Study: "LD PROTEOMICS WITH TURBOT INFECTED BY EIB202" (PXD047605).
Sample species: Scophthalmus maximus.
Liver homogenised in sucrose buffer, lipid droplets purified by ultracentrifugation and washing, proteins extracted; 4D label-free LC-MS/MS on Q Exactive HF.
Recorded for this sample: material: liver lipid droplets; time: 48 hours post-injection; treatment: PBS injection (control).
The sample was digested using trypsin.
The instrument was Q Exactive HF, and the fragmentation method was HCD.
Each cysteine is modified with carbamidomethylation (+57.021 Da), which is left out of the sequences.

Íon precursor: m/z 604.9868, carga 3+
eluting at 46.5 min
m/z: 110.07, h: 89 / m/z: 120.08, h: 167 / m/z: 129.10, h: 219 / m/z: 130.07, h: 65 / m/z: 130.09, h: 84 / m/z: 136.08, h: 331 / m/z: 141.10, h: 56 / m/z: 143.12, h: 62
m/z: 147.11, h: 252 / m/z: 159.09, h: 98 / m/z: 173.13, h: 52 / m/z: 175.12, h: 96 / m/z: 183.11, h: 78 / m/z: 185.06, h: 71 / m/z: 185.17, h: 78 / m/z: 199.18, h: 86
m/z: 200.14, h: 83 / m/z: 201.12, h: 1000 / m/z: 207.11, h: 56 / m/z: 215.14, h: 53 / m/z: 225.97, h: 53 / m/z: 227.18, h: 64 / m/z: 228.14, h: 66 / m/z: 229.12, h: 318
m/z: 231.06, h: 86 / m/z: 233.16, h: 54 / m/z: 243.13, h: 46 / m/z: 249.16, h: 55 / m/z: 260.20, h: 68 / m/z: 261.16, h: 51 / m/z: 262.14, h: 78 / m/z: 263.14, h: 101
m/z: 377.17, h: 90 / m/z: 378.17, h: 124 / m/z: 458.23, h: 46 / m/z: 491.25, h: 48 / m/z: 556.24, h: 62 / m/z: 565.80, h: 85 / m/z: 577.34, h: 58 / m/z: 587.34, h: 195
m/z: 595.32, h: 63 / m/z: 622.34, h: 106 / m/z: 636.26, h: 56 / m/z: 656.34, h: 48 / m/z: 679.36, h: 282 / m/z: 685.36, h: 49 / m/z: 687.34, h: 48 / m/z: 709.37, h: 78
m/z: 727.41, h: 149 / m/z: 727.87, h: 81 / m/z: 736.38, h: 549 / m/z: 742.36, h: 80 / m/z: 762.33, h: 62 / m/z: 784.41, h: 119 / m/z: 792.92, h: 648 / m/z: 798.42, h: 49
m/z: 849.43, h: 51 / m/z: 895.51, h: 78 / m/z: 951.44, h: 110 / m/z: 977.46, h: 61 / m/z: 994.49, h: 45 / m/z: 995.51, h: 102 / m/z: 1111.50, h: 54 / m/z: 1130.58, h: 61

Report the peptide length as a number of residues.
Peptide length = 15 residues.

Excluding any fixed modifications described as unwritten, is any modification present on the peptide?
None.

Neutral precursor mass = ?
1811.939 Da, found by subtracting 1.00728 from the m/z and multiplying the difference by 3.

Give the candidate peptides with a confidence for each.
DILNNLENVRDEQLK, probability 99%

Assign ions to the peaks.
y1-H2O 129.10 | y1-NH3 130.09 | y1 147.11 | int. IL-CO 199.18 | int. LN-CO 200.14 | a2 201.12 | int. LE-CO 215.14 | int. IL 227.18 | int. LN 228.14 | b2 229.12 | int. LE 243.13 | y2 260.20 | y12^3+ 491.25 | y9^2+ 565.80 | y10^2+ 622.34 | y11^2+ 679.36 | y12-NH3^2+ 727.87 | y12^2+ 736.38 | y13-NH3^2+ 784.41 | y13^2+ 792.92 | y9 1130.58